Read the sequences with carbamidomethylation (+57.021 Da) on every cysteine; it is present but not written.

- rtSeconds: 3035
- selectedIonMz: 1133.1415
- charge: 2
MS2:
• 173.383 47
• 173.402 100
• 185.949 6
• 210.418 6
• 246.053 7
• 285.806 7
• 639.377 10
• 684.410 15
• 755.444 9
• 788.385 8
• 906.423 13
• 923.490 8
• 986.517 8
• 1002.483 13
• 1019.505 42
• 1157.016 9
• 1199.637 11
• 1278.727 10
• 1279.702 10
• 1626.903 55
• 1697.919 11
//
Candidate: LANAVVAM(+15.99)ATGKKVHLEVLER (low, 55%)
Neutral mass: 2264.268 Da
Peak labels: y14 (1626.903); y15 (1697.919); b7 (639.377)

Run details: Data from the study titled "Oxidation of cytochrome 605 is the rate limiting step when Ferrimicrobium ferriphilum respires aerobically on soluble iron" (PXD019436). The sample is from Ferrimicrobium acidiphilum DSM 19497. The sample: run type: fraction series; strain: DSM 19497; material: cells; fraction: basic reverse phase fraction 07. Enzyme: trypsin. Precursors were fragmented using HCD; instrument: Orbitrap Fusion.